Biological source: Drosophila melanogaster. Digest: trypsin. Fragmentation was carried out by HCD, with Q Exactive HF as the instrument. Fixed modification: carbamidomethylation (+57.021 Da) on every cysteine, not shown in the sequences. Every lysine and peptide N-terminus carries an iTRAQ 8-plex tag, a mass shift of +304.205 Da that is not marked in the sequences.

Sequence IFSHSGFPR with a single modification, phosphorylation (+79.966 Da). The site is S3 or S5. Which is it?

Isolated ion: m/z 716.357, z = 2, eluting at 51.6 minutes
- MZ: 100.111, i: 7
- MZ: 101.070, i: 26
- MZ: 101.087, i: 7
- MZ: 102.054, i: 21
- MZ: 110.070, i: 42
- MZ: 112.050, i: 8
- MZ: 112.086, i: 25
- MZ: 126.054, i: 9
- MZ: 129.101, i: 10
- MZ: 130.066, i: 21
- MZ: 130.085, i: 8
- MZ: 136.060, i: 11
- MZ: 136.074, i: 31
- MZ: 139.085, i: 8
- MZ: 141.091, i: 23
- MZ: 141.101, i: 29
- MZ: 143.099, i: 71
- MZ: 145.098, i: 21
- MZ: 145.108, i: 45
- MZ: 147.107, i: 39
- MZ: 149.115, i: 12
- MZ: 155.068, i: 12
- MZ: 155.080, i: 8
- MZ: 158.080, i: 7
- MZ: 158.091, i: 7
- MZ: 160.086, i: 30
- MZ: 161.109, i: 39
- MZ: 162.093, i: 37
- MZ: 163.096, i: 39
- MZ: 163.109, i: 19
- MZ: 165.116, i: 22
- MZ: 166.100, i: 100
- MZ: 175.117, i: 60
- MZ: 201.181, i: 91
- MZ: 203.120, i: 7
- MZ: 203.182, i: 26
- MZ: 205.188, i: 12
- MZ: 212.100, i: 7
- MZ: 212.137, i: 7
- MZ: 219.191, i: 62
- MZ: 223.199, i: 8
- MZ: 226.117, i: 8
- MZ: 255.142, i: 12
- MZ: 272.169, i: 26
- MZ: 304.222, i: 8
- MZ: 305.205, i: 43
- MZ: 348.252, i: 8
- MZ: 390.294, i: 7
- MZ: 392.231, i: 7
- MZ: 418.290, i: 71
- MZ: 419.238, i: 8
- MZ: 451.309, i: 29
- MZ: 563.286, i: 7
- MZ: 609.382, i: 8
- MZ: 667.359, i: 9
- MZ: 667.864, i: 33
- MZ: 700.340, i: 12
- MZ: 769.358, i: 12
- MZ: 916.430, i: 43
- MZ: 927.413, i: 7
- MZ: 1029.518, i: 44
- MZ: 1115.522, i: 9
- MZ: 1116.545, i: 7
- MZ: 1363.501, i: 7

The evidence from y5 at 563.286 and y6 at 700.340 fits S3 and not S5. Localized to S3: IFS(ph)HSGFPR.

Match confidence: very strong, 98%
Peaks accounted for: y1 = 175.117, y2 = 272.169, y3 = 419.238, y5 = 563.286, y6 = 700.340, b1 = 418.290, y1-NH3 = 158.091, y2-NH3 = 255.142, y7-H3PO4 = 769.358, y8-H3PO4 = 916.430, a1 = 390.294, precursor-H3PO4^2+ = 667.359, immonium H = 110.070, immonium R-NH3 = 112.086